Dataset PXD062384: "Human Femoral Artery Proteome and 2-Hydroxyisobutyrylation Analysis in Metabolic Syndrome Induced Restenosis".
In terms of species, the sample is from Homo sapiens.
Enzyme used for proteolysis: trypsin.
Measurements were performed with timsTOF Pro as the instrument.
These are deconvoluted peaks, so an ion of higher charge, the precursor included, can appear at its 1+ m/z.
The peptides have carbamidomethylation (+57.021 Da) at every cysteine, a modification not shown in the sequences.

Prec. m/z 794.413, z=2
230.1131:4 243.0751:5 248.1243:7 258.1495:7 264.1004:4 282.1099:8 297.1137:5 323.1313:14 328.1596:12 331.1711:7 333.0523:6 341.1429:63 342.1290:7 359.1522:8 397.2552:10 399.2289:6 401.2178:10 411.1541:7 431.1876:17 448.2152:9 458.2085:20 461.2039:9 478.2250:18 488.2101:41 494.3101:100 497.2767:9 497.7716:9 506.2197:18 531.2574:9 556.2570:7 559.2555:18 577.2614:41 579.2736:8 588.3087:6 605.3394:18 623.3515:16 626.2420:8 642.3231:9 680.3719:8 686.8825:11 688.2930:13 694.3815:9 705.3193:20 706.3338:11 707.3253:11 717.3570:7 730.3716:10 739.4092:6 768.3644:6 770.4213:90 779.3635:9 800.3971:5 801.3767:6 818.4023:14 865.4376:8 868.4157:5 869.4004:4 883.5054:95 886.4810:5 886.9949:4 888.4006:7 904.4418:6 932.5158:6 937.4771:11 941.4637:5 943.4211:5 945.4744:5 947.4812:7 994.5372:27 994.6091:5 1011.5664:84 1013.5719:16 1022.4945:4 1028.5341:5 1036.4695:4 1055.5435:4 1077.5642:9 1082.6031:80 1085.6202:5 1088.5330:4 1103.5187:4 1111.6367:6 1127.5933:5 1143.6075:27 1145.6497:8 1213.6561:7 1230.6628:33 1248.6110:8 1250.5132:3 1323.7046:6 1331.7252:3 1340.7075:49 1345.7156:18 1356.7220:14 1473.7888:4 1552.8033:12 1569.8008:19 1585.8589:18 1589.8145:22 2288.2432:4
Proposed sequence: ETQFAQIFEPLHK
Probability: 0.99
Mods: none | Elemental formula: C74H110N18O21 | Monoisotopic mass: 1586.8093 Da | Matched intensity: 56% | Species: Homo sapiens | Order not shown by the fragments: E1-Q3, L11-K13
Fragment ions:
230.1131 → internal TQ
341.1429 → b3-H2O
342.1290 → b3-NH3
359.1522 → b3
397.2552 → y3
488.2101 → b4-H2O
494.3101 → y4
497.2767 → y8-H2O(2+)
497.7716 → y8-NH3(2+)
506.2197 → b4
559.2555 → b5-H2O
577.2614 → b5
605.3394 → y5-H2O
623.3515 → y5
688.2930 → b6-NH3
705.3193 → b6
770.4213 → y6
800.3971 → b7-H2O
801.3767 → b7-NH3
818.4023 → b7
883.5054 → y7
994.5372 → y8-NH3
1011.5664 → y8
1082.6031 → y9
1340.7075 → y11-NH3